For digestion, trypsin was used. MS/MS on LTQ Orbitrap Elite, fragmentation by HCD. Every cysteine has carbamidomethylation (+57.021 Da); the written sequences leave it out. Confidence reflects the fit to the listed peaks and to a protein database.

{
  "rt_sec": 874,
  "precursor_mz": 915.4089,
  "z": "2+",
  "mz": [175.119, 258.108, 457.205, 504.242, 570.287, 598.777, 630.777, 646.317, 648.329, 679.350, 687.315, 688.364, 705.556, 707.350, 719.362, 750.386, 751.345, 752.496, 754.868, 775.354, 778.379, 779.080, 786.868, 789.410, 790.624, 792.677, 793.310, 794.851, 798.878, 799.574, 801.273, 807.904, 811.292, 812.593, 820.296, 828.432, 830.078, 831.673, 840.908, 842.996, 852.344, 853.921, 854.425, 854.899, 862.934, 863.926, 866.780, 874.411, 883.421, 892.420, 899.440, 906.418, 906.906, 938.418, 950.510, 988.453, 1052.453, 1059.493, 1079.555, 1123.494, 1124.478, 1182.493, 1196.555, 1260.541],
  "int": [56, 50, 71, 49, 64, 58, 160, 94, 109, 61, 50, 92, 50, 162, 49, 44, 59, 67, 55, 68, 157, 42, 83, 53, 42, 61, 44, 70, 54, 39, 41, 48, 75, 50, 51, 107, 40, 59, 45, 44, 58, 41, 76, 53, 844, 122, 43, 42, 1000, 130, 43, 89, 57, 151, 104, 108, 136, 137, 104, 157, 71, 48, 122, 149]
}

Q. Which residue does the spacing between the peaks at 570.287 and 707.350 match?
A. Between the peaks lies a gap of 137.063, matching histidine (H), for which the residue mass is 137.059.

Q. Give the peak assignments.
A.
175.12 → y1
258.11 → b3
457.21 → b6
570.29 → b7
598.78 → y11-CH4SO++
630.78 → y11++
648.33 → y6
679.35 → a8
687.32 → y12++
707.35 → b8
750.39 → a9
751.35 → y14++
754.87 → y15-CH4SO++
778.38 → b9
786.87 → y15++
874.41 → y8-H2O
883.42 → p-CH4SO++
892.42 → y8
906.42 → p-H2O++
906.91 → p-NH3++
938.42 → b10
988.45 → y9-CH4SO
1052.45 → y9
1059.49 → y10-CH4SO
1123.49 → y10
1182.49 → b12
1196.56 → y11-CH4SO
1260.54 → y11

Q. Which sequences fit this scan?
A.
  AGEAGALHACPM[Oxidation]PSSTTR	fairly confident, 90%

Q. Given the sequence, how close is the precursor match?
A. Referenced to the computed m/z of 915.4171, the error is -8.9 ppm.